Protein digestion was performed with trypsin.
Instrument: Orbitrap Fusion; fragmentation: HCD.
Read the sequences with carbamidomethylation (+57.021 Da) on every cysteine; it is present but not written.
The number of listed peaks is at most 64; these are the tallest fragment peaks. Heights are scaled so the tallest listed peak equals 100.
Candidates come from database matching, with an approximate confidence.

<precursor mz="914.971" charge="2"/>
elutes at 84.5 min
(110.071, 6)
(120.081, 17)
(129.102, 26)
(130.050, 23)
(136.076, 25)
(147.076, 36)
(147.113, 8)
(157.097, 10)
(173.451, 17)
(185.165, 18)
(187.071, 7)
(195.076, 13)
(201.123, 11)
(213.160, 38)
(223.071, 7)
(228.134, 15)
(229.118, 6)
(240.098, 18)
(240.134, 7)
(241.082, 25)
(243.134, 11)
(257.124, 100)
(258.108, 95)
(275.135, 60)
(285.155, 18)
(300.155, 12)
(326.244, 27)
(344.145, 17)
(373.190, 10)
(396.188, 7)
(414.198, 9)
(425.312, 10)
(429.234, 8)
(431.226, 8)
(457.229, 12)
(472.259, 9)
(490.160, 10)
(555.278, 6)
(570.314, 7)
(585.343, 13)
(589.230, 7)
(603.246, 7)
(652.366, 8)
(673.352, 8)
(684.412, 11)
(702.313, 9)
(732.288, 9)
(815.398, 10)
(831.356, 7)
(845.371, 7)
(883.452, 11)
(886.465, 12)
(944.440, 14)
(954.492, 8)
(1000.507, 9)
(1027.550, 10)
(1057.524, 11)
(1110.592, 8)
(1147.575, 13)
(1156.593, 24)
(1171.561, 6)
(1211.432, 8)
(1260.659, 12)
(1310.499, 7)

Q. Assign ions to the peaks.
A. 147.076 = y1, 275.135 = y2, 431.226 = y4, 673.352 = y6, 213.160 = b2, 326.244 = b3, 425.312 = b4, 585.343 = b5, 684.412 = b6, 1027.550 = b9, 1156.593 = b10, 130.050 = y1-NH3, 257.124 = y2-H2O, 258.108 = y2-NH3, 414.198 = y4-NH3, 185.165 = a2, 285.155 = internal GVQ, 300.155 = internal LEG, 373.190 = internal IVC, 472.259 = internal VIVC, 490.160 = internal CVDD

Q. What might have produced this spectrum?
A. {"LVIVCVDDLELEGVQQ": 0.99}
Another precursor seems to contribute: LDDIIIFNPLSEDGLR, charge 2, m/z 915.49; its peaks: 229.118 = b2, 344.145 = b3, 457.229 = b4, 570.314 = b5, 886.465 = y8, 1000.507 = y9, 1147.575 = y10, 1260.659 = y11